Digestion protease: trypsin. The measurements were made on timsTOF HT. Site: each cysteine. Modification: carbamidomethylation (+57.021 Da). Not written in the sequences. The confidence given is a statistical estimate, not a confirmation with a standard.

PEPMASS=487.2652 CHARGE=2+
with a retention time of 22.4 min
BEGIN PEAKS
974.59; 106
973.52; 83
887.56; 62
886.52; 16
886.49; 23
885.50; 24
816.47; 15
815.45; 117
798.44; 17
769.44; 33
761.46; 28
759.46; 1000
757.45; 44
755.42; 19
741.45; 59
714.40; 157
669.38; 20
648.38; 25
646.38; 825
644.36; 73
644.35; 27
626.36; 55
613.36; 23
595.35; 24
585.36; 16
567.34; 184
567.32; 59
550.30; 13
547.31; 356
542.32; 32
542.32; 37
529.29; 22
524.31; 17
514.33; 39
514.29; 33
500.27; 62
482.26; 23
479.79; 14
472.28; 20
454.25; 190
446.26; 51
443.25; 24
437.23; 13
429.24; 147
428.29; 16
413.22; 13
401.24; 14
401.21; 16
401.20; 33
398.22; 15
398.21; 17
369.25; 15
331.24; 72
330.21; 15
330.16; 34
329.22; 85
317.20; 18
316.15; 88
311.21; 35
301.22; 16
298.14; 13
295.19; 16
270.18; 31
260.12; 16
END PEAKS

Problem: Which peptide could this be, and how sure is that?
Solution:
#1 SATFLHAAR (prob. 99%)

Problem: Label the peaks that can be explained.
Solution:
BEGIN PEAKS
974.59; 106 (unassigned)
973.52; 83 (precursor)
887.56; 62 (unassigned)
886.52; 16 (unassigned)
886.49; 23 (y8)
885.50; 24 (unassigned)
816.47; 15 (unassigned)
815.45; 117 (y7)
798.44; 17 (unassigned)
769.44; 33 (unassigned)
761.46; 28 (unassigned)
759.46; 1000 (unassigned)
757.45; 44 (unassigned)
755.42; 19 (unassigned)
741.45; 59 (unassigned)
714.40; 157 (y6)
669.38; 20 (unassigned)
648.38; 25 (unassigned)
646.38; 825 (unassigned)
644.36; 73 (unassigned)
644.35; 27 (unassigned)
626.36; 55 (unassigned)
613.36; 23 (unassigned)
595.35; 24 (unassigned)
585.36; 16 (unassigned)
567.34; 184 (y5)
567.32; 59 (unassigned)
550.30; 13 (y5-NH3)
547.31; 356 (unassigned)
542.32; 32 (unassigned)
542.32; 37 (unassigned)
529.29; 22 (unassigned)
524.31; 17 (unassigned)
514.33; 39 (unassigned)
514.29; 33 (unassigned)
500.27; 62 (unassigned)
482.26; 23 (unassigned)
479.79; 14 (unassigned)
472.28; 20 (unassigned)
454.25; 190 (y4)
446.26; 51 (unassigned)
443.25; 24 (unassigned)
437.23; 13 (y4-NH3)
429.24; 147 (unassigned)
428.29; 16 (unassigned)
413.22; 13 (unassigned)
401.24; 14 (unassigned)
401.21; 16 (unassigned)
401.20; 33 (unassigned)
398.22; 15 (unassigned)
398.21; 17 (unassigned)
369.25; 15 (unassigned)
331.24; 72 (unassigned)
330.21; 15 (unassigned)
330.16; 34 (unassigned)
329.22; 85 (unassigned)
317.20; 18 (y3)
316.15; 88 (unassigned)
311.21; 35 (unassigned)
301.22; 16 (unassigned)
298.14; 13 (unassigned)
295.19; 16 (unassigned)
270.18; 31 (unassigned)
260.12; 16 (b3)
END PEAKS

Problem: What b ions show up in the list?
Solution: b3.